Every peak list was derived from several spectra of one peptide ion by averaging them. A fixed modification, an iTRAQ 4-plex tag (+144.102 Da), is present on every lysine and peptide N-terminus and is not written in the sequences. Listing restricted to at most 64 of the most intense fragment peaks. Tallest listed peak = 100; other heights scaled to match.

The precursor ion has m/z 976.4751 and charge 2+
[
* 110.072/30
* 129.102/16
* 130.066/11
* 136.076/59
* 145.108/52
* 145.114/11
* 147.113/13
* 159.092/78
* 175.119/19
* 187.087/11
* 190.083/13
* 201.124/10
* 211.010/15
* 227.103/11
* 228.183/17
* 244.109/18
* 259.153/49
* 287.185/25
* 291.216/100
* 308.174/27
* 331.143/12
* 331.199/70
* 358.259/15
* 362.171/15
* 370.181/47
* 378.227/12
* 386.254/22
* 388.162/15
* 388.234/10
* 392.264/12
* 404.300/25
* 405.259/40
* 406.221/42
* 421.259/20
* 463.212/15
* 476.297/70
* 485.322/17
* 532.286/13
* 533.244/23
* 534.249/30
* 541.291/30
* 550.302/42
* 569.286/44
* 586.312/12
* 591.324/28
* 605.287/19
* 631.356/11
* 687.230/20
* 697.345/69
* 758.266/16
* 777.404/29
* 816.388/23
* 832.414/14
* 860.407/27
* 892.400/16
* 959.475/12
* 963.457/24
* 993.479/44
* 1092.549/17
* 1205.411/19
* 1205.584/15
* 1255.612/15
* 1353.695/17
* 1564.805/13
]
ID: NFYQYVSEWDANK
Probability: 99%
PTMs: only the fixed ones; Formula: C85[13C]6H126N20[15N]2O26; Bond coverage: 11 of 12
Peaks accounted for:
| m/z | ion |
|---|---|
| 291.216 | y(1) |
| 159.092 | immonium W |
| 476.297 | y(3) |
| 697.345 | b(4) |
| 136.076 | immonium Y |
| 145.108 | tag ion |
| 259.153 | b(1) |
| 569.286 | b(3) |
| 993.479 | y(7) |
| 406.221 | b(2) |
| 405.259 | y(2) |
| 541.291 | a(3) |
| 777.404 | y(5) |
| 591.324 | y(4) |
| 860.407 | b(5) |
| 1092.549 | y(8) |
| 1255.612 | y(9) |
| 832.414 | a(5) |
| 378.227 | a(2) |
| 959.475 | b(6) |
| 388.234 | y(2)-NH3 |

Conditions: Species sampled: Plasmodium falciparum. These are HCD spectra.